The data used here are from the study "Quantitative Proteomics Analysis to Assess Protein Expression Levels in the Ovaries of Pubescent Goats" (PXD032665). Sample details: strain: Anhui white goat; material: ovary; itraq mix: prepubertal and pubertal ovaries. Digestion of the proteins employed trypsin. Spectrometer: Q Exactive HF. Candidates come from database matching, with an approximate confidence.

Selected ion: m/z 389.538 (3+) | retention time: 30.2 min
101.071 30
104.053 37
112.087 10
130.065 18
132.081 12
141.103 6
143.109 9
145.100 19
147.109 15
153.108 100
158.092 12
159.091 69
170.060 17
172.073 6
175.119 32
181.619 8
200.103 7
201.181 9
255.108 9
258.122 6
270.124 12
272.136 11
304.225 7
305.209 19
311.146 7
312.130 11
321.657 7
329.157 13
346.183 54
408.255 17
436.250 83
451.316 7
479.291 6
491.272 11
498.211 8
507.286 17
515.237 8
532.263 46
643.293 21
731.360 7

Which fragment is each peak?
immonium Q: 101.07
immonium M: 104.05
immonium R-NH3: 112.09
y1-NH3: 158.09
immonium W: 159.09
internal GN: 172.07
y1: 175.12
internal AQ: 200.10
y4-NH3++: 258.12
y2-NH3: 272.14
y3-NH3: 329.16
y3: 346.18
a1: 408.26
b1: 436.25
a2: 479.29
b2: 507.29
y4-NH3: 515.24
y4: 532.26
y5-NH3: 643.29
y6: 731.36

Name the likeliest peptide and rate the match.
(itraq8)-MAQWGNR, probability 99%

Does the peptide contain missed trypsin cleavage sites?
Zero missed sites.